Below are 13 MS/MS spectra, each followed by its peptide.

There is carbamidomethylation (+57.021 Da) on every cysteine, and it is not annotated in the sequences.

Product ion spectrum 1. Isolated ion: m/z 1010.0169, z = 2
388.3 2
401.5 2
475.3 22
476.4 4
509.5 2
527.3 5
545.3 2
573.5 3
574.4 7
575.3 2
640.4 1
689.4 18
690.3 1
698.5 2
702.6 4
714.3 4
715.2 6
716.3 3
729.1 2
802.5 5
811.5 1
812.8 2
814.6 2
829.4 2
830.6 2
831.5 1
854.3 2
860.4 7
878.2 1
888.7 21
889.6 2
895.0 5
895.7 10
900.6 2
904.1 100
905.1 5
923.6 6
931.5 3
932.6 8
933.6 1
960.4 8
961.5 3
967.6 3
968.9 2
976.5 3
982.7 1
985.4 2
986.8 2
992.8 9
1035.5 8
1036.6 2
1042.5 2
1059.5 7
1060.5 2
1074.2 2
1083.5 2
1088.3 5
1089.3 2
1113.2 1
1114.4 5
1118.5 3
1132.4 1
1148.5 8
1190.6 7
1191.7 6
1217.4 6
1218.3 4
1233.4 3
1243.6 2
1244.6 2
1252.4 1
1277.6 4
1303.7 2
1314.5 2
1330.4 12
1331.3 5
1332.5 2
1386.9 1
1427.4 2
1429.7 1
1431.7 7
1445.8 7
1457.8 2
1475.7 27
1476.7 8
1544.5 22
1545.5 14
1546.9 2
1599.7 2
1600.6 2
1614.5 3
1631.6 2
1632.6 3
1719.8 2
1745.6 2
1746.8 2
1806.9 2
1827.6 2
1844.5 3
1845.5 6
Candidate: VLPYDQLMQELDVSNVR (prob. 0.99)
Explained peaks: [(475.3, "y4"), (476.4, "y4+i"), (574.4, "y5"), (575.3, "y5+i"), (689.4, "y6"), (690.3, "y6+i"), (698.5, "b6-H2O"), (802.5, "y7"), (904.1, "y15(2+)"), (931.5, "y8"), (932.6, "a8"), (960.4, "b8"), (961.5, "b8+i"), (1042.5, "y9-NH3"), (1059.5, "y9"), (1060.5, "y9+i"), (1190.6, "y10"), (1191.7, "y10+i"), (1303.7, "y11"), (1330.4, "b11"), (1331.3, "b11+i"), (1431.7, "y12"), (1445.8, "b12"), (1544.5, "b13"), (1545.5, "b13+i"), (1631.6, "b14"), (1806.9, "y15")]

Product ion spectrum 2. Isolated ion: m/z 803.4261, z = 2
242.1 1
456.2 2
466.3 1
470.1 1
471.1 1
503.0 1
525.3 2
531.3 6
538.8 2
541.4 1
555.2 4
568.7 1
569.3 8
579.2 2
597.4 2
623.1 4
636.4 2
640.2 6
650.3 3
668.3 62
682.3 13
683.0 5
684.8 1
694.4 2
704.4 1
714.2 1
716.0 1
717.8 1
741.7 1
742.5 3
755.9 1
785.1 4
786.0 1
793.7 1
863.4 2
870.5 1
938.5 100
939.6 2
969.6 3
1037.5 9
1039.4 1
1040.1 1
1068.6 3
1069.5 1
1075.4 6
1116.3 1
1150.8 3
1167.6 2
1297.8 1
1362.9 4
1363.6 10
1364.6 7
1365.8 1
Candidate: ALAEALVPFYPMAGR (prob. 0.90)
Explained peaks: [(531.3, "y5"), (569.3, "b6"), (650.3, "b7-H2O"), (668.3, "b7"), (694.4, "y6"), (938.5, "y8"), (939.6, "y8+i"), (1037.5, "y9"), (1150.8, "y10")]

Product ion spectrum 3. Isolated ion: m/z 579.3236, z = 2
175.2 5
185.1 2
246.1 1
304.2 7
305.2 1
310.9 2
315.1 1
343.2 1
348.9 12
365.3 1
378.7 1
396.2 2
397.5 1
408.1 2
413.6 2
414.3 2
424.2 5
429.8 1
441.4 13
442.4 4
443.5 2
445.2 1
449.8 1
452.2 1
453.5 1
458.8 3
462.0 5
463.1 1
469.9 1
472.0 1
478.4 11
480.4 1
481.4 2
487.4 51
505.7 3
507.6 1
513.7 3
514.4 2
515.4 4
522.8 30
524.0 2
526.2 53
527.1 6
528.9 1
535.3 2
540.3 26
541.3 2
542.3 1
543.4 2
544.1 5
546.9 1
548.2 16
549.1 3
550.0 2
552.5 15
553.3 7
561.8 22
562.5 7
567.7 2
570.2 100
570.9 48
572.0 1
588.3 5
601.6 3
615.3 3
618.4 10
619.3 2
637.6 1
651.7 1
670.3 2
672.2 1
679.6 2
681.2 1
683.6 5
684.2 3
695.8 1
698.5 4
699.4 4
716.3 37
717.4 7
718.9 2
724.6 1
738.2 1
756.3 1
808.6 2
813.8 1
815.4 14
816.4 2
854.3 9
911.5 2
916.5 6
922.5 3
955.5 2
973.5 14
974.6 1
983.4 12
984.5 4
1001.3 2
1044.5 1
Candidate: LAGTVQFHER (prob. 0.99)
Explained peaks: [(175.2, "y1"), (304.2, "y2"), (441.4, "y3"), (458.8, "y7(2+)"), (478.4, "y8-H2O(2+)"), (487.4, "y8(2+)"), (522.8, "y9(2+)"), (570.2, "prec-H2O(2+)"), (588.3, "y4"), (716.3, "y5"), (717.4, "b7"), (815.4, "y6"), (816.4, "y6+i"), (916.5, "y7"), (973.5, "y8"), (974.6, "y8+i"), (983.4, "b9"), (984.5, "b9+i")]

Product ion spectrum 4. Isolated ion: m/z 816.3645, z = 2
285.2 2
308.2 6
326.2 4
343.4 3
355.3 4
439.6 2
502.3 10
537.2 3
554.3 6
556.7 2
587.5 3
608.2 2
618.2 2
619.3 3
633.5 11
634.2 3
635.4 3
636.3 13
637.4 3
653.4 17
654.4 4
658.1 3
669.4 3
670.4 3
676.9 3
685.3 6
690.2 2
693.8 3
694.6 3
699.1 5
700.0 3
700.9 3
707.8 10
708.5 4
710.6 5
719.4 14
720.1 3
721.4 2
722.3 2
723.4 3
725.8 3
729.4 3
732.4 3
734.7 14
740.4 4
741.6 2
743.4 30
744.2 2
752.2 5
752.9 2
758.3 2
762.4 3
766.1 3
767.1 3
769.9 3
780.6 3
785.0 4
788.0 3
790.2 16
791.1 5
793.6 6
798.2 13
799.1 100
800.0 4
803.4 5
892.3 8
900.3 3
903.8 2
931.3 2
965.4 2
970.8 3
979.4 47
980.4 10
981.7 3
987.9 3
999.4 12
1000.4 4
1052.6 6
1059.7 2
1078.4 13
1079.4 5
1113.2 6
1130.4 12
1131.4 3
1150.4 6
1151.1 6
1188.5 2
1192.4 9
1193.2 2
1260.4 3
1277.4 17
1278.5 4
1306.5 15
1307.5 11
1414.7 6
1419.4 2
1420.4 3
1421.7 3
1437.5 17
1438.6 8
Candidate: GHMNNVSCVMFHAK (prob. 0.99)
Explained peaks: [(326.2, "b3"), (355.3, "y3"), (502.3, "y4"), (537.2, "b5-NH3"), (633.5, "y5"), (636.3, "b6-NH3"), (637.4, "b6-NH3+i"), (653.4, "b6"), (654.4, "b6+i"), (707.8, "b12(2+)"), (719.4, "y12(2+)"), (722.3, "b7-H2O"), (732.4, "y6"), (743.4, "b13(2+)"), (892.3, "y7"), (900.3, "b8"), (979.4, "y8"), (980.4, "y8+i"), (999.4, "b9"), (1000.4, "b9+i"), (1078.4, "y9"), (1079.4, "y9+i"), (1130.4, "b10"), (1131.4, "b10+i"), (1192.4, "y10"), (1193.2, "y10+i"), (1260.4, "b11-NH3"), (1277.4, "b11"), (1278.5, "b11+i"), (1306.5, "y11"), (1307.5, "y11+i"), (1437.5, "y12"), (1438.6, "y12+i")]

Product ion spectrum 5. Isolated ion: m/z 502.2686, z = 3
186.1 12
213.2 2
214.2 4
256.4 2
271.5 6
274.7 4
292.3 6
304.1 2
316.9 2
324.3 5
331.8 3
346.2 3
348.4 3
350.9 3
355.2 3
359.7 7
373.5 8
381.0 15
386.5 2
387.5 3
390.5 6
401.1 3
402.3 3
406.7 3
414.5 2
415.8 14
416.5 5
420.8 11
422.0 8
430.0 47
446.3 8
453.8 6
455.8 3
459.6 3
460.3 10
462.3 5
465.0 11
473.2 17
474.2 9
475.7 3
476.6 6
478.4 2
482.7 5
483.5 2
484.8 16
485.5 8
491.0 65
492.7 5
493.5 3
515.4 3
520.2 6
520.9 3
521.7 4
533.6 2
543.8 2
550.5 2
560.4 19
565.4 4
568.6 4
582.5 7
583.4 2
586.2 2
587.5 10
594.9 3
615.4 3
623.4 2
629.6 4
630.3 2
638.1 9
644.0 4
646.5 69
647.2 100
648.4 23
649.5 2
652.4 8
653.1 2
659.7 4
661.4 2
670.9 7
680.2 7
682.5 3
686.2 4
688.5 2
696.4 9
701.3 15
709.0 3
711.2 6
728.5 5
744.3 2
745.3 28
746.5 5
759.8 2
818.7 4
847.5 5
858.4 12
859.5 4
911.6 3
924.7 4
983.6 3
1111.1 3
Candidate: NVRPDYLSNIWK (prob. 0.99)
Explained peaks: [(186.1, "a2 or b3(2+)"), (214.2, "b2"), (381.0, "y6(2+)"), (420.8, "b7-H2O(2+)"), (430.0, "b7(2+)"), (446.3, "y3"), (473.2, "b8(2+)"), (560.4, "y4"), (646.5, "y10(2+)"), (647.2, "y5"), (745.3, "b6"), (746.5, "b6+i"), (858.4, "b7"), (859.5, "b7+i")]

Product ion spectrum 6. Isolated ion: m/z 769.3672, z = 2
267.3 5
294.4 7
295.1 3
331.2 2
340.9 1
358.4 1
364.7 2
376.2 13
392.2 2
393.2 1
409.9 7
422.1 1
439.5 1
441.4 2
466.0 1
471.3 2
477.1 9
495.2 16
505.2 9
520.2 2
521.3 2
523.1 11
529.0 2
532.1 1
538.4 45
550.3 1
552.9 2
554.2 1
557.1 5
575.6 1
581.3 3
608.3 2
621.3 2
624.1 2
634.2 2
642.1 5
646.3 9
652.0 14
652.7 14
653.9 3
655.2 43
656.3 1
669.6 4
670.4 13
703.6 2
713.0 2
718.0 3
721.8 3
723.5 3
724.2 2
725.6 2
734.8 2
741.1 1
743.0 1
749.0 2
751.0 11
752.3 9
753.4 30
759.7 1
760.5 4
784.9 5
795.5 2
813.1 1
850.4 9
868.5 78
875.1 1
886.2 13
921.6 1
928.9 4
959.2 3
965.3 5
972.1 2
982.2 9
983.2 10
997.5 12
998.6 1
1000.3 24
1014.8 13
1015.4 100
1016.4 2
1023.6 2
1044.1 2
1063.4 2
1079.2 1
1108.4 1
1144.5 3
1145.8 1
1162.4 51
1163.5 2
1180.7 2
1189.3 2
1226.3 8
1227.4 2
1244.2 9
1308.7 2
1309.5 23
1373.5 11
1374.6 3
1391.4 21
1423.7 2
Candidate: LDFFFDTNPFFK (prob. 0.99)
Explained peaks: [(376.2, "b3"), (495.2, "a4"), (505.2, "b4-H2O"), (520.2, "y4-H2O"), (523.1, "b4"), (538.4, "y4"), (634.2, "y5-H2O"), (642.1, "a5"), (646.3, "y10-H2O(2+)"), (652.0, "y5 or b5-H2O"), (655.2, "y10(2+)"), (670.4, "b5"), (753.4, "y6"), (850.4, "y7-H2O"), (868.5, "y7"), (886.2, "b7"), (982.2, "b8-H2O"), (983.2, "b8-NH3"), (997.5, "y8-H2O"), (998.6, "y8-H2O+i"), (1000.3, "b8"), (1015.4, "y8"), (1016.4, "y8+i"), (1144.5, "y9-H2O"), (1162.4, "y9"), (1163.5, "y9+i"), (1226.3, "b10-H2O"), (1309.5, "y10"), (1373.5, "b11-H2O"), (1391.4, "b11")]

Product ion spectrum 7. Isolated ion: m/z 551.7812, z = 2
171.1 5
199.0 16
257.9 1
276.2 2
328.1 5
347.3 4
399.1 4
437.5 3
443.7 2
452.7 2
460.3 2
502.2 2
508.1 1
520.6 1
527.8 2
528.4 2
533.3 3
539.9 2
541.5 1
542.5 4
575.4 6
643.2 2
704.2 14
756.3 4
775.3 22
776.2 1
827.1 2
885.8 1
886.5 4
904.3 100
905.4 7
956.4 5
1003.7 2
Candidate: VVEAEDIAEK (prob. 0.99)
Explained peaks: [(171.1, "a2"), (199.0, "b2"), (276.2, "y2"), (328.1, "b3"), (347.3, "y3"), (399.1, "b4"), (452.7, "y8(2+)"), (460.3, "y4"), (502.2, "y9(2+)"), (528.4, "b5"), (575.4, "y5"), (643.2, "b6"), (704.2, "y6"), (756.3, "b7"), (775.3, "y7"), (776.2, "y7+i"), (886.5, "y8-H2O"), (904.3, "y8"), (905.4, "y8+i"), (956.4, "b9")]

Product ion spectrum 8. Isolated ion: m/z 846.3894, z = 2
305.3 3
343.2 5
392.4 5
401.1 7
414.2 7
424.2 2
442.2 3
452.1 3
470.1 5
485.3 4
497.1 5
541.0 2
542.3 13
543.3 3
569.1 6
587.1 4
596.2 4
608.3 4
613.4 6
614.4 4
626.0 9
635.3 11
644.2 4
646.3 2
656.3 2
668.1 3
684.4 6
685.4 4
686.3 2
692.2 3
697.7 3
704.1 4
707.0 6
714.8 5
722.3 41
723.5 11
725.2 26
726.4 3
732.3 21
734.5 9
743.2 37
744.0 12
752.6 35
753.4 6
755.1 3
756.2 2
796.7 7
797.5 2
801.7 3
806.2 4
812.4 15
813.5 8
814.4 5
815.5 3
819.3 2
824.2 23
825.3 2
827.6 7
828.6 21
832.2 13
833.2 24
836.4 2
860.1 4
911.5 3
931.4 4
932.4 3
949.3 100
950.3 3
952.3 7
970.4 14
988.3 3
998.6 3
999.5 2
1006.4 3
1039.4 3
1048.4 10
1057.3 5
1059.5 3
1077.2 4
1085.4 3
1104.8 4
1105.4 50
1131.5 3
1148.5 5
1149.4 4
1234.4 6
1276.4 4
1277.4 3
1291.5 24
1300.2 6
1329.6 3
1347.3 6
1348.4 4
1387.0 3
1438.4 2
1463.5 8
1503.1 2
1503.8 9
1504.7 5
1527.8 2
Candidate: VEGDGEGVVQSNESSAK (prob. 0.99)
Explained peaks: [(401.1, "b4"), (569.1, "b6-H2O"), (587.1, "b6"), (626.0, "b7-H2O"), (635.3, "y6"), (644.2, "b7"), (722.3, "y7"), (725.2, "b8-H2O"), (726.4, "b8-H2O+i"), (732.3, "y15(2+)"), (743.2, "b8"), (744.0, "b8+i"), (824.2, "b9-H2O"), (825.3, "b9-H2O+i"), (832.2, "y8-H2O"), (833.2, "y8-NH3"), (949.3, "y9"), (950.3, "y9+i"), (952.3, "b10-H2O"), (970.4, "b10"), (1039.4, "b11-H2O"), (1048.4, "y10"), (1057.3, "b11"), (1105.4, "y11"), (1234.4, "y12"), (1291.5, "y13"), (1463.5, "y15")]

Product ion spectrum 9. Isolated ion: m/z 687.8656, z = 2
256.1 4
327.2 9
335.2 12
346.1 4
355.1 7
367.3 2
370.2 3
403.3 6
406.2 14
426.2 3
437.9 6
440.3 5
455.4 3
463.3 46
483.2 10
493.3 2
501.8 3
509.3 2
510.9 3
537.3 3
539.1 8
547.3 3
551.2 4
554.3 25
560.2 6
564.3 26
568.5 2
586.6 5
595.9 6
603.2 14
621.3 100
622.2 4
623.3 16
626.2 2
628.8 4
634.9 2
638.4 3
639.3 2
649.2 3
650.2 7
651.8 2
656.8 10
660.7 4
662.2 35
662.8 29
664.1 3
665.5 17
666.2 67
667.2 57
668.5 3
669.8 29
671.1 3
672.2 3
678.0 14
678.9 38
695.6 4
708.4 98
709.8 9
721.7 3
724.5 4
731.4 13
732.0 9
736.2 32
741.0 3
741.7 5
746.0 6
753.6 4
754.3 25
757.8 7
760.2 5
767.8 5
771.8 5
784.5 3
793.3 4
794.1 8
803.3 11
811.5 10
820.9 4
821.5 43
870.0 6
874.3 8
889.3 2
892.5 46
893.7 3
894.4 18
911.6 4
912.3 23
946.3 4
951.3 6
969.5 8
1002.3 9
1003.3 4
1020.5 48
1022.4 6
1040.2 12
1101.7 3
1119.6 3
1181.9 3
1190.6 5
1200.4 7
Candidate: IAAVQALSGTGACR (prob. 0.99)
Explained peaks: [(256.1, "b3"), (327.2, "a4"), (335.2, "y2"), (406.2, "y3"), (455.4, "a5"), (463.3, "y4"), (483.2, "b5"), (537.3, "b6-NH3"), (547.3, "y5-NH3"), (554.3, "b6"), (564.3, "y5"), (603.2, "y6-H2O"), (621.3, "y6"), (622.2, "y6+i"), (678.9, "prec-H2O(2+)"), (708.4, "y7"), (754.3, "b8"), (803.3, "y8-H2O"), (811.5, "b9"), (821.5, "y8"), (874.3, "y9-H2O"), (892.5, "y9"), (894.4, "b10-H2O"), (912.3, "b10"), (969.5, "b11"), (1020.5, "y10"), (1119.6, "y11"), (1190.6, "y12")]

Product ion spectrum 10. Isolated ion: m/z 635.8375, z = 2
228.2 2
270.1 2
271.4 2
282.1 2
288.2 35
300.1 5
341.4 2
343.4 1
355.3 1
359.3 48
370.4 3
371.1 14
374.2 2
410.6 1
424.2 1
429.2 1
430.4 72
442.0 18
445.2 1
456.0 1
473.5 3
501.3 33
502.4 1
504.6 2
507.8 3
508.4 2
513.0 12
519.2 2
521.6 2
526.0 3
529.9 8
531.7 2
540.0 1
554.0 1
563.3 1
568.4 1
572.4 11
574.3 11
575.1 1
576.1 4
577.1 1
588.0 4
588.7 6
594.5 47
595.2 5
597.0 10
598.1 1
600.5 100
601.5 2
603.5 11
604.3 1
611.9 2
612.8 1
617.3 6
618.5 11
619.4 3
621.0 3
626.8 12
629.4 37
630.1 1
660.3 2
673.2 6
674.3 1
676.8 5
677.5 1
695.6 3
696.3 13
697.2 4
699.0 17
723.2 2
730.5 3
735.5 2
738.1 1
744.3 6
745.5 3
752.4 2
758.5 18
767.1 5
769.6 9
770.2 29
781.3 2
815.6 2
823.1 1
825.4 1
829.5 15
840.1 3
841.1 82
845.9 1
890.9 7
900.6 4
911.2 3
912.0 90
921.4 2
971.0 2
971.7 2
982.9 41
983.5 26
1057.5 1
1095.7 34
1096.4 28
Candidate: [Acetyl]-ASVAAAEGAAAALR (prob. 0.99)
Explained peaks: [(288.2, "y2"), (300.1, "b3"), (359.3, "y3"), (371.1, "b4"), (430.4, "y4"), (442.0, "b5 or y10-H2O(2+)"), (501.3, "y5"), (502.4, "y5+i"), (513.0, "b6"), (572.4, "y6"), (626.8, "prec-H2O(2+)"), (629.4, "y7"), (758.5, "y8"), (770.2, "b9"), (829.5, "y9"), (900.6, "y10"), (971.7, "y11"), (983.5, "b12"), (1096.4, "b13")]

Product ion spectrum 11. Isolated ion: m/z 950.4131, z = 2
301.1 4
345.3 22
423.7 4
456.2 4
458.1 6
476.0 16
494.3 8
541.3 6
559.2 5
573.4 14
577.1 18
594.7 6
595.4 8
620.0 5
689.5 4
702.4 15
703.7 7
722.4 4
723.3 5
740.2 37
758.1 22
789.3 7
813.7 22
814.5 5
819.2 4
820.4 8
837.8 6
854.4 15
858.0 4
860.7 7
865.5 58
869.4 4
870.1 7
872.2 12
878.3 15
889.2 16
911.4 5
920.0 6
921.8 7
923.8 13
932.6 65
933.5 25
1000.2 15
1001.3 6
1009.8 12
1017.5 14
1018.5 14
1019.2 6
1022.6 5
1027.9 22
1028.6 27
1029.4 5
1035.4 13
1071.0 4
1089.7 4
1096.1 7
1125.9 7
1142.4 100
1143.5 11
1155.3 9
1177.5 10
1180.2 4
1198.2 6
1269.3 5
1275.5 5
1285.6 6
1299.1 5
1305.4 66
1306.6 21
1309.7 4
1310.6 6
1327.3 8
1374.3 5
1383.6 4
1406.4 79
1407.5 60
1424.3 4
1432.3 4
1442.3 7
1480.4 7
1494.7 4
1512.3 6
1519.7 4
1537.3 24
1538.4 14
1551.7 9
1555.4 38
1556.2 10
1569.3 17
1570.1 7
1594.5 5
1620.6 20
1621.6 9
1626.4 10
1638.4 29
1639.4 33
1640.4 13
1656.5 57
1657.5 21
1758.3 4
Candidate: GSEGYTYNYYEDLTPK (prob. 0.99)
Explained peaks: [(345.3, "y3"), (458.1, "y4"), (476.0, "b5-H2O"), (494.3, "b5"), (577.1, "b6-H2O"), (702.4, "y6"), (703.7, "y11(2+)"), (740.2, "b7-H2O"), (758.1, "b7"), (813.7, "y13(2+)"), (865.5, "y7"), (872.2, "b8"), (878.3, "y14(2+)"), (921.8, "y15(2+)"), (1028.6, "y8"), (1029.4, "y8+i"), (1035.4, "b9"), (1142.4, "y9"), (1143.5, "y9+i"), (1180.2, "b10-H2O"), (1198.2, "b10"), (1305.4, "y10"), (1306.6, "y10+i"), (1327.3, "b11"), (1406.4, "y11"), (1407.5, "y11+i"), (1424.3, "b12-H2O"), (1442.3, "b12"), (1537.3, "b13-H2O"), (1538.4, "b13-H2O+i"), (1555.4, "b13"), (1556.2, "b13+i"), (1626.4, "y13"), (1638.4, "b14-H2O"), (1639.4, "b14-NH3"), (1640.4, "b14-NH3+i"), (1656.5, "b14"), (1657.5, "b14+i")]

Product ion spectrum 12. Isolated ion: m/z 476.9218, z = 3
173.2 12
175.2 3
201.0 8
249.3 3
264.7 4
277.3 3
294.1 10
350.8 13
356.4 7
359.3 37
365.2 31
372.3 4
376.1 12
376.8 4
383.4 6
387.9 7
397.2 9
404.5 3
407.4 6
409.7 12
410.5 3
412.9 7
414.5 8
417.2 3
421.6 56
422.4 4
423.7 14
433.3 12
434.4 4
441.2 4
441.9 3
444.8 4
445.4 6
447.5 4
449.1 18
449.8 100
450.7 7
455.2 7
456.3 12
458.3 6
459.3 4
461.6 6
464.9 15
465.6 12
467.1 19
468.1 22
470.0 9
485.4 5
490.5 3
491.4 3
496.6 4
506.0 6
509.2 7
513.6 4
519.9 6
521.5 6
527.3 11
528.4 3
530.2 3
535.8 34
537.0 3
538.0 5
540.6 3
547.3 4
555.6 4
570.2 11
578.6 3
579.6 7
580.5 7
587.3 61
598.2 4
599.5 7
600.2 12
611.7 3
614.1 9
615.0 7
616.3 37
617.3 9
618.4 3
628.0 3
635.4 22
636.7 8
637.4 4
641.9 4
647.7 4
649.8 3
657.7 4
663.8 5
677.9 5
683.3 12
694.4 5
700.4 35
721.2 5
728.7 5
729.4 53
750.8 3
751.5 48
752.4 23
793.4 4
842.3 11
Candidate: RAEQMLINNPSR (prob. 0.99)
Explained peaks: [(175.2, "y1"), (294.1, "y5(2+)"), (350.8, "y6(2+)"), (359.3, "y3"), (365.2, "b6(2+)"), (421.6, "b7(2+)"), (456.3, "y4-NH3"), (485.4, "b4"), (535.8, "b9(2+)"), (587.3, "y5"), (616.3, "b5"), (617.3, "b5+i"), (700.4, "y6"), (729.4, "b6")]

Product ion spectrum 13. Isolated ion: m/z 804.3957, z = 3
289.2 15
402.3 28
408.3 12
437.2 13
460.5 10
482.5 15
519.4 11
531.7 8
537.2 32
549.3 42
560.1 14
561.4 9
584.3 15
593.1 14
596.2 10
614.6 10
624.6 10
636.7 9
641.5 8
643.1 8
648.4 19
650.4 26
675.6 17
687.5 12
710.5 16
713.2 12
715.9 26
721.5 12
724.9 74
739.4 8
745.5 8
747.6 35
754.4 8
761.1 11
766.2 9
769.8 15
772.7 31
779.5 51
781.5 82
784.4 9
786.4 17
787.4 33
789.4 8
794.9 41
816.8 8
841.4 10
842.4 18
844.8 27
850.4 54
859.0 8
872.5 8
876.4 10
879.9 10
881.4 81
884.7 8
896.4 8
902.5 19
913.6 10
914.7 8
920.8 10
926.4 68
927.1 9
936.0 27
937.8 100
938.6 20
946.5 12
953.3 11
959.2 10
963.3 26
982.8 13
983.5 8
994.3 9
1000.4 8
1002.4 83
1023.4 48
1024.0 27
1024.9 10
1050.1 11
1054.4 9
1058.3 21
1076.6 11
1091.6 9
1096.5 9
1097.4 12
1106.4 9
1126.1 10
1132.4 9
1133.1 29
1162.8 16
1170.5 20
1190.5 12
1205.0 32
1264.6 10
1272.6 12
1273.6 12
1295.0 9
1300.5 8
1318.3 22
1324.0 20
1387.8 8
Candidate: MSDLIYRPEDEVLAELENFK (prob. 0.99)
Explained peaks: [(408.3, "y3"), (537.2, "y4"), (560.1, "b5"), (596.2, "y10(2+)"), (650.4, "y5"), (675.6, "b11(2+)"), (724.9, "b12(2+)"), (779.5, "y6"), (781.5, "b13(2+)"), (816.8, "b14(2+)"), (844.8, "y14(2+)"), (850.4, "y7"), (872.5, "b15-H2O(2+)"), (881.4, "b15(2+)"), (926.4, "y15(2+)"), (937.8, "b16(2+)"), (963.3, "y8"), (1002.4, "b17(2+)"), (1097.4, "y18(2+)"), (1133.1, "b19(2+)")]

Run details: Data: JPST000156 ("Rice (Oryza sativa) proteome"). Sample from Oryza sativa. The protease here was trypsin. Measured on LTQ Orbitrap. The fragment scans are low resolution (about ±0.5 m/z).